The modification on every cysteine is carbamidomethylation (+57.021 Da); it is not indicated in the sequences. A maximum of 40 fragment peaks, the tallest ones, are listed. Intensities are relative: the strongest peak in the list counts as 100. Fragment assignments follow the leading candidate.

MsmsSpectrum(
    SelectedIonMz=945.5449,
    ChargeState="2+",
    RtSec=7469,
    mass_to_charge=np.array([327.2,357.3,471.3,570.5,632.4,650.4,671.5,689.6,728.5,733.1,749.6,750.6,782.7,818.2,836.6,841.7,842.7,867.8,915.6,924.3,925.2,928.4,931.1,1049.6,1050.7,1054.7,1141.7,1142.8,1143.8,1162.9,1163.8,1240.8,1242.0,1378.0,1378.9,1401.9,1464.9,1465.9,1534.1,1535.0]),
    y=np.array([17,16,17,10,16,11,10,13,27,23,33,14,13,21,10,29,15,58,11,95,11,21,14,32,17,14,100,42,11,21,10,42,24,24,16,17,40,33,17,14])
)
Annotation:
1141.7  y11
867.8  y17++
1142.8  y11 isotope
1240.8  y12
1464.9  y14
749.6  b7
1465.9  y14 isotope
1049.6  b10
841.7  y8
728.5  y7
1242.0  y12 isotope
1378.0  y13
733.1  y14++
818.2  y16++
1162.9  b11
327.2  b3
1401.9  b14-H2O
471.3  y4
1534.1  b15
1050.7  b10 isotope
632.4  b6-H2O
357.3  y3
1378.9  y13 isotope
842.7  y8 isotope
1535.0  b15 isotope
750.6  b7 isotope
1054.7  y10
689.6  y13++
782.7  y15++
650.4  b6
836.6  b8
1163.8  b11 isotope
671.5  y6
570.5  y5
Candidate: [Carbamyl]-IVAVSHVSNVLGTVNPIK [85%]
PTMs: carbamylation on the N-terminus
Elemental formula: C84H144N24O25
Mass error: +1.0 ppm
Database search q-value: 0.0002
Protein match: Cysteine desulfurase SufS (sufS, O32164)
Protein positions: 165-182
Species: Bacillus subtilis
Neutral mass: 1889.075 Da

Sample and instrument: The sample was prepared from Bacillus subtilis subsp. subtilis str. 168. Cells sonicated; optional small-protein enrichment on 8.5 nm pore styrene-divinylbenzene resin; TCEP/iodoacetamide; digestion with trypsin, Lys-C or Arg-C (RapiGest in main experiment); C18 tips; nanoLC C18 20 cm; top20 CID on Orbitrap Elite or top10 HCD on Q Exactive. Proteins were digested with trypsin. These are CID spectra. The fragment scans are low resolution (about ±0.5 m/z).